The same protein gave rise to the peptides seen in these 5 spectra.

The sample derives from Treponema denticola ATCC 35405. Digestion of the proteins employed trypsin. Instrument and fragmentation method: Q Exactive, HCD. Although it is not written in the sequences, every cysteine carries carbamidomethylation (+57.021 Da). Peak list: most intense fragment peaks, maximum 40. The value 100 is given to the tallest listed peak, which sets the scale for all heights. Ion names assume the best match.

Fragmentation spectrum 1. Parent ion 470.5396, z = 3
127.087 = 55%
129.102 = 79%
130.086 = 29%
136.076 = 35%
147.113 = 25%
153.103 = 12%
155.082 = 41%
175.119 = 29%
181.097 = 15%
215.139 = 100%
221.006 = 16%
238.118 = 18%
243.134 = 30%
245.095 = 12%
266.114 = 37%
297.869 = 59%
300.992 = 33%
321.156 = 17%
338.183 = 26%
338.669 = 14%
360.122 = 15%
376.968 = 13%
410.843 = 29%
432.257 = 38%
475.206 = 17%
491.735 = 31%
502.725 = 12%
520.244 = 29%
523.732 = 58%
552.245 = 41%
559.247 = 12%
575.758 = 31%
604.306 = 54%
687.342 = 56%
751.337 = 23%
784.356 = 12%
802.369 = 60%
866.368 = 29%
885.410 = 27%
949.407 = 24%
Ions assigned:
| m/z | ion |
|---|---|
| 147.113 | y1 |
| 432.257 | y3 |
| 604.306 | y5 |
| 751.337 | y6 |
| 866.368 | y7 |
| 243.134 | b2 |
| 129.102 | y1-H2O |
| 130.086 | y1-NH3 |
| 687.342 | y6-CH4SO |
| 802.369 | y7-CH4SO |
| 949.407 | y8-CH4SO |
| 215.139 | a2 |
| 360.122 | PM(ox)D internal |
Rank 1: IEGPM(ox)DM(ox)GDREK - very strong

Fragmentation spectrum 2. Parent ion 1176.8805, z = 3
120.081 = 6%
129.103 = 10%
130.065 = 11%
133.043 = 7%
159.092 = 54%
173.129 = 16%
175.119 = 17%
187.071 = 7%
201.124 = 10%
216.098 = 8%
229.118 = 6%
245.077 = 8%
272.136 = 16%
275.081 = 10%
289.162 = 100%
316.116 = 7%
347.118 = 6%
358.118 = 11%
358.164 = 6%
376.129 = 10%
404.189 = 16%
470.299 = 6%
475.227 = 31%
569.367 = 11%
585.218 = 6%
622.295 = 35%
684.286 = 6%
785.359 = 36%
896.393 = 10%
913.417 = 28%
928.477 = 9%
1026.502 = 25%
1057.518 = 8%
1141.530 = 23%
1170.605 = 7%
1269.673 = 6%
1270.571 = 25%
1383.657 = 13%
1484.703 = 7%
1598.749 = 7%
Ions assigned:
| m/z | ion |
|---|---|
| 175.119 | y1 |
| 289.162 | y2 |
| 404.189 | y3 |
| 475.227 | y4 |
| 622.295 | y5 |
| 785.359 | y6 |
| 913.417 | y7 |
| 1026.502 | y8 |
| 1141.530 | y9 |
| 1270.571 | y10 |
| 1383.657 | y11 |
| 1484.703 | y12 |
| 1598.749 | y13 |
| 201.124 | b2 |
| 928.477 | b9 |
| 1057.518 | b10 |
| 1170.605 | b11 |
| 1269.673 | b12 |
| 272.136 | y2-NH3 |
| 896.393 | y7-NH3 |
| 585.218 | b6-NH3 |
| 684.286 | b7-NH3 |
| 173.129 | a2 |
| 187.071 | AD internal |
| 216.098 | NT internal |
| 229.118 | LD internal |
| 245.077 | DE internal |
| 275.081 | CN internal |
| 316.116 | ADE internal |
| 347.118 | WC internal |
| 358.118 | CNT-H2O internal |
| 358.164 | LED internal |
| 376.129 | CNT internal |
| 470.299 | KVEL internal |
| 120.081 | F immonium |
| 133.043 | C(cam) immonium |
| 159.092 | W immonium |
Rank 1: SLDDNGVKVELVADEWCNTLEDIQYFADNR - very strong

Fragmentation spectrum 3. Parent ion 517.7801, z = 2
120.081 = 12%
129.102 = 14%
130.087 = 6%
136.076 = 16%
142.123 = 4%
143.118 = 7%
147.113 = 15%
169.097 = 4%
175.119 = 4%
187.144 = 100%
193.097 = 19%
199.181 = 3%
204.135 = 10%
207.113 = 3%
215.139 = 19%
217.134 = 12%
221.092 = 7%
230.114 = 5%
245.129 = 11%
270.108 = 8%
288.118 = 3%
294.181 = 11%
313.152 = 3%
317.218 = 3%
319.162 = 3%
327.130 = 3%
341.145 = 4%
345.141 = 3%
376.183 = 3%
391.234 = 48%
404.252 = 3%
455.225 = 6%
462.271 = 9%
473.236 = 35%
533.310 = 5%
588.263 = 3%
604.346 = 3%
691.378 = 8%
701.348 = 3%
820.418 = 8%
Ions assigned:
| m/z | ion |
|---|---|
| 147.113 | y1 |
| 294.181 | y2 |
| 391.234 | y3 |
| 462.271 | y4 |
| 533.310 | y5 |
| 604.346 | y6 |
| 691.378 | y7 |
| 820.418 | y8 |
| 215.139 | b2 |
| 129.102 | y1-H2O |
| 130.087 | y1-NH3 |
| 187.144 | a2 |
| 169.097 | AP internal |
| 217.134 | PF-CO internal |
| 230.114 | SAA internal |
| 245.129 | PF internal |
| 270.108 | ESA-H2O internal |
| 288.118 | ESA internal |
| 120.081 | F immonium |
Rank 1: TLESAAAPFK - very strong
Probable co-eluting peptide: GYIIDPGDGK [z=2] - y2 204.135, b2 221.092, y3 319.162, y4 376.183, y5 473.236, y6 588.263, y7 701.348

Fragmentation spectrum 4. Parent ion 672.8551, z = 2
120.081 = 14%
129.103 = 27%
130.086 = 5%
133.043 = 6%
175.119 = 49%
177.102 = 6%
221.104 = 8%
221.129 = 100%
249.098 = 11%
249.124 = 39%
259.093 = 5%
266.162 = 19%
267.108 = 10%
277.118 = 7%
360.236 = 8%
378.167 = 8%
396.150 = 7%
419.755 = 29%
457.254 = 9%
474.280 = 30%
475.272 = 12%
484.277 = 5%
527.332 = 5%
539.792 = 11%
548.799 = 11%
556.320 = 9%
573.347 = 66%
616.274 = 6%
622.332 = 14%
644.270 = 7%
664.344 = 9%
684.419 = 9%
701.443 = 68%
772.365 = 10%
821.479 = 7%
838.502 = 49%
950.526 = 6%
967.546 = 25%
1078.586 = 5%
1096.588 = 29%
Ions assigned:
| m/z | ion |
|---|---|
| 175.119 | y1 |
| 360.236 | y3 |
| 474.280 | y4 |
| 573.347 | y5 |
| 701.443 | y6 |
| 838.502 | y7 |
| 419.755 | y7²⁺ |
| 967.546 | y8 |
| 484.277 | y8²⁺ |
| 1096.588 | y9 |
| 548.799 | y9²⁺ |
| 622.332 | y10²⁺ |
| 249.124 | b2 |
| 378.167 | b3 |
| 644.270 | b5 |
| 772.365 | b6 |
| 457.254 | y4-NH3 |
| 556.320 | y5-NH3 |
| 684.419 | y6-NH3 |
| 821.479 | y7-NH3 |
| 950.526 | y8-NH3 |
| 475.272 | y8-H2O²⁺ |
| 1078.586 | y9-H2O |
| 539.792 | y9-H2O²⁺ |
| 221.129 | a2 |
| 616.274 | a5 |
| 664.344 | parent-NH3²⁺ |
| 249.098 | EH-H2O internal |
| 259.093 | EE internal |
| 266.162 | HK internal |
| 267.108 | EH internal |
| 277.118 | FE internal |
| 396.150 | EEH internal |
| 120.081 | F immonium |
Rank 1: TFEEHKVNGKR - very strong

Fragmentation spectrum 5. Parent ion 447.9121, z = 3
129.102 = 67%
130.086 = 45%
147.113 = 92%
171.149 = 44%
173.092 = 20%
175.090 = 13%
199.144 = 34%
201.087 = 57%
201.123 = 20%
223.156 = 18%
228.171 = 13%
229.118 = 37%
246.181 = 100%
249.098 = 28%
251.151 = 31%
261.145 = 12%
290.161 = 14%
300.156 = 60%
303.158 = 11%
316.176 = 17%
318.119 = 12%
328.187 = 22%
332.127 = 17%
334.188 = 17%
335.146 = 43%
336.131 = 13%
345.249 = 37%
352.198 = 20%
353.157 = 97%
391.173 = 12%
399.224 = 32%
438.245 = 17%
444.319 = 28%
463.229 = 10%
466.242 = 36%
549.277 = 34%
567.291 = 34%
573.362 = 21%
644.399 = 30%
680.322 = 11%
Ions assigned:
| m/z | ion |
|---|---|
| 147.113 | y1 |
| 246.181 | y2 |
| 345.249 | y3 |
| 444.319 | y4 |
| 573.362 | y5 |
| 644.399 | y6 |
| 353.157 | b3 |
| 466.242 | b4 |
| 567.291 | b5 |
| 129.102 | y1-H2O |
| 130.086 | y1-NH3 |
| 228.171 | y2-H2O |
| 335.146 | b3-H2O |
| 336.131 | b3-NH3 |
| 549.277 | b5-H2O |
| 680.322 | b6-H2O |
| 438.245 | a4 |
| 171.149 | VV-CO internal |
| 173.092 | AE-CO internal |
| 199.144 | VV internal |
| 201.087 | AE internal |
| 201.123 | EV-CO internal |
| 223.156 | HI-CO internal |
| 229.118 | EV internal |
| 251.151 | HI internal |
| 300.156 | AEV internal |
| 328.187 | EVV internal |
| 332.127 | MAE internal |
| 334.188 | HIT-H2O internal |
| 352.198 | HIT internal |
| 399.224 | AEVV internal |
Rank 1: SQHITMAEVVVK - very strong

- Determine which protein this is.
  methylaspartate ammonia-lyase (TDE_2235, Q73KI3).

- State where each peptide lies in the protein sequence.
  TFEEHKVNGKR (115-125), SQHITMAEVVVK (145-156), TLESAAAPFK (260-269), IEGPMDMGDREK (272-283), SLDDNGVKVELVADEWCNTLEDIQYFADNR (294-323).

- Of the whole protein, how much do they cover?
  They account for 75 of the protein's 412 residues (18%).